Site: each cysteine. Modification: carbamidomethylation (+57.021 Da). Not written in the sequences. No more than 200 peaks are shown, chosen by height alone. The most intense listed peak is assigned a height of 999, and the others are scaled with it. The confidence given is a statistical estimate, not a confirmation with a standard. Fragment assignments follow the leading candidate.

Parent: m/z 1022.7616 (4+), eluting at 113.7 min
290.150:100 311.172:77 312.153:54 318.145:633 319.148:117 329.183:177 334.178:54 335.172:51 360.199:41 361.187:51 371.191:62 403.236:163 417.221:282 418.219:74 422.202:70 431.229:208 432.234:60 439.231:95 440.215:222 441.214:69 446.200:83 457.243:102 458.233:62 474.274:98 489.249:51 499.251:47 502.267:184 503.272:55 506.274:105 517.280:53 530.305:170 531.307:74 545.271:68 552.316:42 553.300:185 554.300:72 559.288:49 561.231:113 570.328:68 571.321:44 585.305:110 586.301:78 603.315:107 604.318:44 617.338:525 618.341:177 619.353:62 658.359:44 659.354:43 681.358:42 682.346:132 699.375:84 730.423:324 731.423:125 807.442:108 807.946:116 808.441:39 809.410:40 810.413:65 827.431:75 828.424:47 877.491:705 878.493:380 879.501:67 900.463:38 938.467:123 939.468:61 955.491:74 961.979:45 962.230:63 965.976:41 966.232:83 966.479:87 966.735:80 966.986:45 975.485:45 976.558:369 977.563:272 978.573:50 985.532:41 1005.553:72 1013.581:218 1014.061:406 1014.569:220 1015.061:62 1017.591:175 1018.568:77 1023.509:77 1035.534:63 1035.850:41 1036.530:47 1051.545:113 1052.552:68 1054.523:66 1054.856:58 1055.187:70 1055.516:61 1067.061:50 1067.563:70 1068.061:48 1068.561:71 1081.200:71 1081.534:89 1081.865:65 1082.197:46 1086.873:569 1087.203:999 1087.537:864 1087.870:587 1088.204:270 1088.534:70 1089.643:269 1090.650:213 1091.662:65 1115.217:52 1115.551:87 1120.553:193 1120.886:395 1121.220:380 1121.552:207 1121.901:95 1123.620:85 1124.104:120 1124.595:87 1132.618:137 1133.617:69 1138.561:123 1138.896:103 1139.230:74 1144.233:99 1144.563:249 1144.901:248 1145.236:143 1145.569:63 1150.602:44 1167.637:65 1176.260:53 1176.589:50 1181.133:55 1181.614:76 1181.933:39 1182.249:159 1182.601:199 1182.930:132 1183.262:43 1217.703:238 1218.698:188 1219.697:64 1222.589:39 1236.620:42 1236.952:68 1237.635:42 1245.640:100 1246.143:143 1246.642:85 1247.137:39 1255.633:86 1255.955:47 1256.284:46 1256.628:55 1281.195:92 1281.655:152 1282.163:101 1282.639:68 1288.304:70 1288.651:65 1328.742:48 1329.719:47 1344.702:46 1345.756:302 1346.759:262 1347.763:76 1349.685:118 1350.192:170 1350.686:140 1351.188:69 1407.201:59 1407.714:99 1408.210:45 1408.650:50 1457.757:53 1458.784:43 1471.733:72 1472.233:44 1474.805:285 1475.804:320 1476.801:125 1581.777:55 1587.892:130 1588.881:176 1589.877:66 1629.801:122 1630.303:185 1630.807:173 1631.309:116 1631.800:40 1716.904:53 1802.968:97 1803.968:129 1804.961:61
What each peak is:
- 506.274: y4
- 619.353: y5 +I
- 1017.591: y8 +IWV
- 1132.618: y9 +D
- 1344.702: y11 +PD
- 807.442: y13++ +IR
- 985.532: y16++ +NLE
- 1067.061: y17++ +Y
- 1181.133: y19++ +DI
- 1245.640: y20++ +E
- 1349.685: y22++ +HA
- 1407.201: y23++ +D
- 938.467: y23+++
- 1054.523: y26+++ +GYQ
- 1629.801: y27++ +P
- 1086.873: y27+++
- 1120.553: y28+++ +T
- 1144.233: y29+++ +A
- 1181.933: y30+++ +L
- 965.976: y33++++ +PGY
- 545.271: b6
- 658.359: b7 +L
- 489.249: y4-NH3
- 1236.620: y20-H2O++
- 517.280: a6
- 807.946: y13++ isotope
- 808.441: y13++ 2nd isotope
- 966.232: y33++++ isotope
- 966.479: y33++++ 2nd isotope
- 966.735: y33++++ 3rd isotope
- 1054.856: y26+++ isotope
- 1055.187: y26+++ 2nd isotope
- 1055.516: y26+++ 3rd isotope
- 1067.563: y17++ isotope
- 1068.061: y17++ 2nd isotope
- 1068.561: y17++ 3rd isotope
- 1087.203: y27+++ isotope
- 1087.537: y27+++ 2nd isotope
- 1087.870: y27+++ 3rd isotope
- 1120.886: y28+++ isotope
- 1121.220: y28+++ 2nd isotope
- 1121.552: y28+++ 3rd isotope
- 1133.617: y9 isotope
- 1144.563: y29+++ isotope
- 1144.901: y29+++ 2nd isotope
- 1145.236: y29+++ 3rd isotope
- 1246.143: y20++ isotope
- 1246.642: y20++ 2nd isotope
- 1247.137: y20++ 3rd isotope
- 1350.192: y22++ isotope
- 1350.686: y22++ 2nd isotope
- 1351.188: y22++ 3rd isotope
- 1407.714: y23++ isotope
- 1408.210: y23++ 2nd isotope
- 1630.303: y27++ isotope
- 1630.807: y27++ 2nd isotope
- 1631.309: y27++ 3rd isotope
Candidates: {"VGAPGYLATPGYQDHAEDIYNLEIRPDDIWVIPFSR": 0.90}
Chemical formula: C188H275N47O56 | Share of listed intensity explained: 34% | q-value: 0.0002 | Measured neutral mass: 4087.017 Da

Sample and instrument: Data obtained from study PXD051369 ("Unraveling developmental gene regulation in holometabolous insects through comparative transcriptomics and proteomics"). Taxon: Bombyx mori. The sample: material: whole animal; time: egg, freshly laid (white); stage: egg. Proteolysis: trypsin. Spectra from Orbitrap Exploris 480, fragmentation method HCD.